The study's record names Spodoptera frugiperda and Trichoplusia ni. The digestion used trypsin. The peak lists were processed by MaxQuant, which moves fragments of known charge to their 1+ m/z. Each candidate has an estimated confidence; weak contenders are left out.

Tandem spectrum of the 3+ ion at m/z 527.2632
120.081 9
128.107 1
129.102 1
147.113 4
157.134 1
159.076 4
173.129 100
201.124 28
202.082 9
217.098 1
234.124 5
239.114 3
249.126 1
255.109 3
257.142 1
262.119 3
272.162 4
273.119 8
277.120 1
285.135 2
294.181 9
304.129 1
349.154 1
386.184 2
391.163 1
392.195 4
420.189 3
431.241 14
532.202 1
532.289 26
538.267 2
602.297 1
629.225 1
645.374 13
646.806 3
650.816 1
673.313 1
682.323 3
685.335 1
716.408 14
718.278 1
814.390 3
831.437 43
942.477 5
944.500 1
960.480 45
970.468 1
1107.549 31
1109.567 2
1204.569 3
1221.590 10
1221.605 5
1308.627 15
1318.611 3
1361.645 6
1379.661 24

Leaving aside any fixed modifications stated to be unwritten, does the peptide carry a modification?
No reportable modification.

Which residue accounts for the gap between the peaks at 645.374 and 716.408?
That is a gap of 71.034, so it matches alanine (A) (residue mass 71.037).

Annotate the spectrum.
[(120.081, "imm F"), (129.102, "y1-H2O+"), (147.113, "y1+"), (159.076, "int AS"), (173.129, "a2+"), (201.124, "b2+"), (202.082, "int SN"), (234.124, "int NF-CO"), (239.114, "int TH"), (249.126, "int FE-CO"), (255.109, "int ASN-H2O"), (257.142, "int HF-CO"), (262.119, "int NF"), (272.162, "b3+"), (273.119, "int ASN"), (277.120, "int FE"), (285.135, "int HF"), (294.181, "y2+"), (386.184, "int THF"), (391.163, "int NFE"), (420.189, "int ASNF"), (431.241, "y3+"), (532.289, "y4+"), (602.297, "b6-H2O+"), (645.374, "y5+"), (716.408, "y6+"), (831.437, "y7+"), (942.477, "y8-H2O+"), (960.480, "y8+"), (1107.549, "y9+"), (1204.569, "y10-NH3+"), (1221.590, "y10+"), (1308.627, "y11+"), (1361.645, "y12-H2O+"), (1379.661, "y12+")]

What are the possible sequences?
* SLASNFEDAITHFK 99%